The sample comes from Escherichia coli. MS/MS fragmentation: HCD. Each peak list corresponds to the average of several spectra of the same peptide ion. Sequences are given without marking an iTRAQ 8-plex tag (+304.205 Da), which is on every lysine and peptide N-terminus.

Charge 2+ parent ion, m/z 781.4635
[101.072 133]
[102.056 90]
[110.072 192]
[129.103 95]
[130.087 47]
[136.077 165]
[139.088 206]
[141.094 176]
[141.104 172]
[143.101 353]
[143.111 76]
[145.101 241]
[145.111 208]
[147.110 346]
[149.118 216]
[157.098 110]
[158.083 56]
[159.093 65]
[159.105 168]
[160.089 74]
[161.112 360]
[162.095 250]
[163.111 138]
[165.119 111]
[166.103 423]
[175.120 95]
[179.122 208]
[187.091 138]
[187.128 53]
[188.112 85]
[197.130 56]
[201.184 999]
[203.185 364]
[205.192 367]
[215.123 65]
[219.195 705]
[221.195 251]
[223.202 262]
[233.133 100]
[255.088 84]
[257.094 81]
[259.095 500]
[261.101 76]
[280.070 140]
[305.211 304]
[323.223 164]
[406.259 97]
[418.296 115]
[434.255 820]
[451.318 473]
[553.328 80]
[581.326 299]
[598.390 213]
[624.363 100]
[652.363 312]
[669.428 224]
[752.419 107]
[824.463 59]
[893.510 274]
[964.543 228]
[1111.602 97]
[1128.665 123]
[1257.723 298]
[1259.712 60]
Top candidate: EFAQLAFK, 99%
Formula: C60[13C]14H116N16[15N]2O18; Theoretical neutral mass: 1560.9125 Da; Share of listed intensity explained: 29%; Backbone bonds with an ion: 6 of 7; Species: Escherichia coli; Stretches of unproven order: Q4-L5
Fragment ions: 434.26 -> b1, 451.32 -> y1, 652.36 -> b3, 305.21 -> tag ion, 581.33 -> b2, 893.51 -> b5, 964.54 -> b6, 669.43 -> y3, 598.39 -> y2, 101.07 -> Q immonium, 1128.67 -> y7, 624.36 -> a3, 1111.60 -> b7, 406.26 -> a1, 102.06 -> E immonium, 553.33 -> a2